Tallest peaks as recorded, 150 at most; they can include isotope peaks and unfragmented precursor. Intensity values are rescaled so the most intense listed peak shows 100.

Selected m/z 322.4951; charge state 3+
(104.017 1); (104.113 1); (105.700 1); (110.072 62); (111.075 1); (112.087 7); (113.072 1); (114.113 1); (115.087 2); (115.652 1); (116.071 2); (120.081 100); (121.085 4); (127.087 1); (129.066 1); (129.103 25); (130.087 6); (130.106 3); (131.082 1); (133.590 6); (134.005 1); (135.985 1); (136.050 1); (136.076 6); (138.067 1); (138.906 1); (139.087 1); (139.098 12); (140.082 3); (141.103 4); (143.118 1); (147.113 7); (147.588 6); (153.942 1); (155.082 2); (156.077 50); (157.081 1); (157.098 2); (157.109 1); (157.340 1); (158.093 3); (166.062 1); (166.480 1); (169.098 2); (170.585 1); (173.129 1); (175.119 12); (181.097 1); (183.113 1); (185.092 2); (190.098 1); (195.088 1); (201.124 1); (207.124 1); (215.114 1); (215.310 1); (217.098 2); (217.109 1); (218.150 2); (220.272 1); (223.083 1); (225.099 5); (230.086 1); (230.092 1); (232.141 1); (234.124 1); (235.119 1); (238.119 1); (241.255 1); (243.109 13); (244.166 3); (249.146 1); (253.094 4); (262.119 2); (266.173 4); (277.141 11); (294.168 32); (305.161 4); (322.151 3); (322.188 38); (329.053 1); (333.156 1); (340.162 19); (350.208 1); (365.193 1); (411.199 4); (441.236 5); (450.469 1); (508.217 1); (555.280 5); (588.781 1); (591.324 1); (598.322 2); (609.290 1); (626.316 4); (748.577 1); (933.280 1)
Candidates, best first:
* RHFNAPSH | 0.99
Modifications: none
Elemental formula: C42H60N16O11
Matched intensity: 66%
Bonds covered: 6 of 7
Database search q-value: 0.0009
Precursor neutral mass: 964.463 Da
Peptide ends: one end was not made by the enzyme
Marked peaks: [(120.081, "immonium F"), (110.072, "immonium H"), (156.077, "y1"), (294.168, "b2"), (340.162, "y3"), (243.109, "y2"), (277.141, "b2-NH3"), (112.087, "immonium R-NH3"), (147.588, "b2++"), (225.099, "y2-H2O"), (555.280, "b4"), (441.236, "b3"), (411.199, "y4"), (266.173, "a2"), (121.085, "immonium F iso1"), (141.103, "AP-CO internal"), (626.316, "b5"), (322.151, "y3-H2O"), (262.119, "FN internal"), (169.098, "AP internal"), (185.092, "PS internal"), (157.098, "PS-CO internal"), (598.322, "a5"), (508.217, "y5-NH3"), (157.081, "y1 iso1"), (609.290, "b5-NH3"), (111.075, "immonium H iso1"), (234.124, "FN-CO internal"), (138.067, "y1-H2O"), (170.585, "y3++"), (333.156, "FNA internal")]

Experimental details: Taxonomy: Mus musculus. The proteins underwent trypsin digestion. Which instrument? Q Exactive HF. Fragment peaks have been charge-reduced to 1+ wherever their charge could be determined.